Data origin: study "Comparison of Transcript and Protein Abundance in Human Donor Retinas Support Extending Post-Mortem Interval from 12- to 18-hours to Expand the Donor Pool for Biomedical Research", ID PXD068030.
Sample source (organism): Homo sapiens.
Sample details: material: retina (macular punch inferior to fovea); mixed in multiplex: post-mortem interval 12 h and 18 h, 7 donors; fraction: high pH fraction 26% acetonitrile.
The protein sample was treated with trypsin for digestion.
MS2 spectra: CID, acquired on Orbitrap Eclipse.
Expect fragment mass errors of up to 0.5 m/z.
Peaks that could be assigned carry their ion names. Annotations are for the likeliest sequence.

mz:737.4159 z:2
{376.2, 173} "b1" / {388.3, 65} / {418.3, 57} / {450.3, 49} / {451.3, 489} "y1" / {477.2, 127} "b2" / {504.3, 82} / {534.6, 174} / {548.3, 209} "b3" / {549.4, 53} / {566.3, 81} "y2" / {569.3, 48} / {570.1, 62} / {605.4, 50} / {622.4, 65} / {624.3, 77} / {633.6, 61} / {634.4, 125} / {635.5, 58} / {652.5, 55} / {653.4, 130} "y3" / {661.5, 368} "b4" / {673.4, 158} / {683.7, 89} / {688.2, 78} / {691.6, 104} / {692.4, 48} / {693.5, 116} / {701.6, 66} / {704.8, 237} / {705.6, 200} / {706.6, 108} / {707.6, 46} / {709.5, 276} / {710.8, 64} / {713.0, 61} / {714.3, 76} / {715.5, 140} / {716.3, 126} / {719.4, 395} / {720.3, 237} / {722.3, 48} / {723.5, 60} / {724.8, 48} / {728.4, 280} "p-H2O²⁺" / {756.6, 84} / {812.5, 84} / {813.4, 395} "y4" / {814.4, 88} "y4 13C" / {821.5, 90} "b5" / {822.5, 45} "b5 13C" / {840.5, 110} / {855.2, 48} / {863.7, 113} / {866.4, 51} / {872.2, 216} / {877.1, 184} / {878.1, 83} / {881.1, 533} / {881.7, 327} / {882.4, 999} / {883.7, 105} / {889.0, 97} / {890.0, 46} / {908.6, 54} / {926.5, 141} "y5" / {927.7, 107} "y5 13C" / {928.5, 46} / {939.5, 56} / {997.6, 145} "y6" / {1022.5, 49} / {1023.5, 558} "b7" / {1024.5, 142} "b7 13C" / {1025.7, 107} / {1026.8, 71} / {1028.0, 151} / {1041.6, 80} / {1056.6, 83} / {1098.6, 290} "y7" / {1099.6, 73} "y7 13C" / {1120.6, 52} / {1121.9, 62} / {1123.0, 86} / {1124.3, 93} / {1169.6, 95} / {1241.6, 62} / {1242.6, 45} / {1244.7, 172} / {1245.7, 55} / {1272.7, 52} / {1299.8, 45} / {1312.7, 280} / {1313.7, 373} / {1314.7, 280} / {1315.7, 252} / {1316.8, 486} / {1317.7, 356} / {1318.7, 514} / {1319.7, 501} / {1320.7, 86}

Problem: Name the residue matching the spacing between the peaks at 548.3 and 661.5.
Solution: The residue mass of leucine or isoleucine (L/I) is 113.1, which matches the gap of 113.2.

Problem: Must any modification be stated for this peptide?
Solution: The answer is yes: a TMTpro tag on the N-terminus, carbamidomethylation on C5 and a TMTpro tag on K8.

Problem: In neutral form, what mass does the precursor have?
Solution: First m/z − 1.00728, then × 2: 1472.817 Da.

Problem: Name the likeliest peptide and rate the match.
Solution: [TMTpro]-ATAIC[Carbamidomethyl]SDK[TMTpro]
Estimated probability: 99%

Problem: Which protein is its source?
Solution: Plasma membrane calcium-transporting ATPase 3 (ATP2B3, Q16720), residues 467 to 474; the same sequence is also encoded elsewhere (other genes: 3).

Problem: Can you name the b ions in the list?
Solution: b1, b2, b3, b4, b5 and b7.